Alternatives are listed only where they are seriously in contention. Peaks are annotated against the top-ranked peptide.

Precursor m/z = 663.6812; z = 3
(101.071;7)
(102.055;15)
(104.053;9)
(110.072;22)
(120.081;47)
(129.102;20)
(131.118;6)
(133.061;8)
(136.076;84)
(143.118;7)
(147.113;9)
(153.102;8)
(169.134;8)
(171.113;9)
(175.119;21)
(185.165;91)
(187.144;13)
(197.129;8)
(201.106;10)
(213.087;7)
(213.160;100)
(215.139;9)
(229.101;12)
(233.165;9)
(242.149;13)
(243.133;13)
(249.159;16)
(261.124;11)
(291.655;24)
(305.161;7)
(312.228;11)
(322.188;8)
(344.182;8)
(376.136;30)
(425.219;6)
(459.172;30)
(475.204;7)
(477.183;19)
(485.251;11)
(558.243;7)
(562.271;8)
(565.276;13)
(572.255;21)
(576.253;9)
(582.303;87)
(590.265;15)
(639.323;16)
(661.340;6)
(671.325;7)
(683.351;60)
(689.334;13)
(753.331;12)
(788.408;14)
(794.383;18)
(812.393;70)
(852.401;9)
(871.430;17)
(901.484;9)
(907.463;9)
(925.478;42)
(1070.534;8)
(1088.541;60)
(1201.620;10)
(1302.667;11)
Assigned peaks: 213.16 [b2]; 185.17 [a2]; 582.30 [y4]; 136.08 [imm Y]; 812.39 [y6]; 1088.54 [y8]; 683.35 [y5]; 120.08 [imm F]; 925.48 [y7]; 376.14 [internal-PMM[+15.9949]]; 291.66 [y4^2+]; 175.12 [y1]; 477.18 [internal-PMM[+15.9949]T]; 794.38 [y6-18]; 102.06 [imm E]; 590.27 [internal-PMM[+15.9949]TL]; 788.41 [b7]; 565.28 [y4-17]; 243.13 [internal-LE]; 187.14 [internal-TL-28]; 753.33 [internal-PMM[+15.9949]TLY]; 229.10 [internal-PM]; 1302.67 [y10]; 261.12 [internal-PY]; 485.25 [y3]; 312.23 [b3]; 1201.62 [y9]; 201.11 [internal-PM-28]; 901.48 [b8]; 215.14 [internal-TL]; 907.46 [y7-18]; 104.05 [imm M]; 1070.53 [y8-18]; 169.13 [internal-VP-28]; 344.18 [internal-LET]; 197.13 [internal-VP]; 322.19 [y2]; 475.20 [internal-VPMM[+15.9949]]; 305.16 [y2-17]
Match: VIVPMM[+15.9949]TLYLETPYFR
Assignment confidence: 55%
Other contenders: VIVPM[+15.9949]MTLYLETPYFR (prob. 45%)

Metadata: Digest: trypsin. Analysis was carried out on Q Exactive HF-X.